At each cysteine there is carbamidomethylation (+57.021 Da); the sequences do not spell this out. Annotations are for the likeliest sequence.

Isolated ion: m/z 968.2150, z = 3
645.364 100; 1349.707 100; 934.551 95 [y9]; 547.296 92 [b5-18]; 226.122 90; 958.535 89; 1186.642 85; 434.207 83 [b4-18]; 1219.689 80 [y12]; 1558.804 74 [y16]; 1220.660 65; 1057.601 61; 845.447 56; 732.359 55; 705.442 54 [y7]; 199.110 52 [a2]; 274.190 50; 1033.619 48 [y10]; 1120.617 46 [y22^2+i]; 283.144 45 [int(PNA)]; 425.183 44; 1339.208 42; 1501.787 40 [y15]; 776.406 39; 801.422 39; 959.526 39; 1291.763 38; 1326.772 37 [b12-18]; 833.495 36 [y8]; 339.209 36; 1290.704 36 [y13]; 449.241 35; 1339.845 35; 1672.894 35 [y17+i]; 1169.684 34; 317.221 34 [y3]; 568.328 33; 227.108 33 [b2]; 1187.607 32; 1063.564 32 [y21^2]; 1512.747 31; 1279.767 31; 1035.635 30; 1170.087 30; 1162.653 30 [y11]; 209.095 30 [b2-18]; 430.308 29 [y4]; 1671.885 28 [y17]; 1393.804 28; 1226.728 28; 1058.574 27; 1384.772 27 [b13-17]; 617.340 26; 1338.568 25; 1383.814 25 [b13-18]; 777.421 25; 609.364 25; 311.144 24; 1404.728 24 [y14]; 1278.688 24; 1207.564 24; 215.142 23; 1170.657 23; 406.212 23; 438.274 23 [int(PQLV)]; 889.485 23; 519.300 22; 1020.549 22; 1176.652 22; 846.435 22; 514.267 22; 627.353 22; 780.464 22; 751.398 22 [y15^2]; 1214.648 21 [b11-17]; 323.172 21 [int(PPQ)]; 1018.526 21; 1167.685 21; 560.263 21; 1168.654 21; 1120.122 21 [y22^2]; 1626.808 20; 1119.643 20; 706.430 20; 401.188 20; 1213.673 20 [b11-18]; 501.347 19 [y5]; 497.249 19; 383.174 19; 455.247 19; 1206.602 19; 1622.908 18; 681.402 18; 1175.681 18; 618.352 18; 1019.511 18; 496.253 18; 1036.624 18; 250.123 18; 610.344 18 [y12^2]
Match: EPPQLVLGLHFLGPNAGEVTQGFALGIK
Reliability: almost certain, 99%
Chemical formula: C135H212N34O37 | Error: +16.5 ppm | Matched intensity: 37% | Cleavages seen: 17 of 27 | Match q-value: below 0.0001 | From protein: Thioredoxin reductase 2, mitochondrial (TXNRD2, Q9NNW7) | Position in protein: 455-482 | Precursor neutral mass: 2901.623 Da | Order not fixed by the main ion series: E1-P2, P3-V6, G8-F11, G22-F23, G26-K28

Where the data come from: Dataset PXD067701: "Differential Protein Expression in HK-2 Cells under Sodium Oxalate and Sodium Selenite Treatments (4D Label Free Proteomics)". Organism of origin: Homo sapiens. Sample details: strain: HK-2; material: cells; treatment: sodium oxalate. enzyme=trypsin. The spectra come from Q Exactive, and fragmentation was by HCD.